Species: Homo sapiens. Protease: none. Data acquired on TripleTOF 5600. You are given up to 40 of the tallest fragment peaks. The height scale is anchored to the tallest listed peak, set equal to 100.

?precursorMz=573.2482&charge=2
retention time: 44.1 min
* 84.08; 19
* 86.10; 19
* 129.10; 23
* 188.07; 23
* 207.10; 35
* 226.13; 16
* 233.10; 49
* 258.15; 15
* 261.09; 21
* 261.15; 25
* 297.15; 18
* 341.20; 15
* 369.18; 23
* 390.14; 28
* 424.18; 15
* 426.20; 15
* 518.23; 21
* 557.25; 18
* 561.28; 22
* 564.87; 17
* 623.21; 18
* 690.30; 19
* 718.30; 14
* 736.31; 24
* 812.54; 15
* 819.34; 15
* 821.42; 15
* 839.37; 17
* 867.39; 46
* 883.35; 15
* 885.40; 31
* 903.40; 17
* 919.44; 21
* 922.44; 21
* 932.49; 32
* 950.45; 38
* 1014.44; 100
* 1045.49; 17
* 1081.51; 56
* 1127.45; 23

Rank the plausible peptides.
1) MEEKSDFM[Oxidation]L, 0.90

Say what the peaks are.
y7	885.40
y8	1014.44
b2	261.09
b3	390.14
b4	518.23
y7-H2O	867.39
y8-CH4SO	950.45

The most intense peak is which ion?
m/z 1014.44: y8, the last 8 residues (EEKSDFML), charge 1+.

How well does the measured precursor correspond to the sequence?
Calculation gives m/z 573.2463, hence an error of +3.3 ppm.

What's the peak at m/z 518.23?
At m/z 518.23 the ion is b4, which denotes the first 4 residues (MEEK), charge 1+.